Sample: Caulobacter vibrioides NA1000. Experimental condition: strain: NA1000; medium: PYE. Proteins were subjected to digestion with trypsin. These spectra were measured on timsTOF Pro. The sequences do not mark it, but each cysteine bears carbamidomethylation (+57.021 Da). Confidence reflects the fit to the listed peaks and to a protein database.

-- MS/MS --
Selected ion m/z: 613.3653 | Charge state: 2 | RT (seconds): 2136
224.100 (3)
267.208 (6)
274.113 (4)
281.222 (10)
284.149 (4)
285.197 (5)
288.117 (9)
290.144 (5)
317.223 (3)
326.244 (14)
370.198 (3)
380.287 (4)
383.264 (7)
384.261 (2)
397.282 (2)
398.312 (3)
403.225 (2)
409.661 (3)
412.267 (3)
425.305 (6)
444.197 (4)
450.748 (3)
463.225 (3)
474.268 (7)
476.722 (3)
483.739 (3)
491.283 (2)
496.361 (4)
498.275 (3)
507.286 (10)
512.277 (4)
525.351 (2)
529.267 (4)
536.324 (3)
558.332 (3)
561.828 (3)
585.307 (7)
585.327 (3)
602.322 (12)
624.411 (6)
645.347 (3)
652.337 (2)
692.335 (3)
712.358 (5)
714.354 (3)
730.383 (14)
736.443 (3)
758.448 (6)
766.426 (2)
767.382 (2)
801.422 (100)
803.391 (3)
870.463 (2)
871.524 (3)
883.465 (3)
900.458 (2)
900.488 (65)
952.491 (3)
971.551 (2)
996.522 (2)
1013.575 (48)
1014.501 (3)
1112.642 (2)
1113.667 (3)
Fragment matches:
290.144 y_2
326.244 b_3
383.264 internal VLVA
403.225 y_3
425.305 b_4
450.748 y_8²⁺
474.268 y_4
507.286 y_9²⁺
585.307 y_5-NH3
602.322 y_5
624.411 b_6
730.383 y_6
801.422 y_7
883.465 y_8-NH3
900.488 y_8
1013.575 y_9
1112.642 y_10
Sequence: LVLVAQQALDR
Chance of being right: 0.99
Modifications: none
Calculated monoisotopic mass: 1224.7190 Da
Error: -2.4 ppm
Backbone bonds with an ion: 9 of 10
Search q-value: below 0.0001
From protein: ORF6N domain protein (CCNA_03466, A0A0H3CDC7)
Residues: 241-251
Species: Caulobacter vibrioides
Precursor neutral mass: 1224.716 Da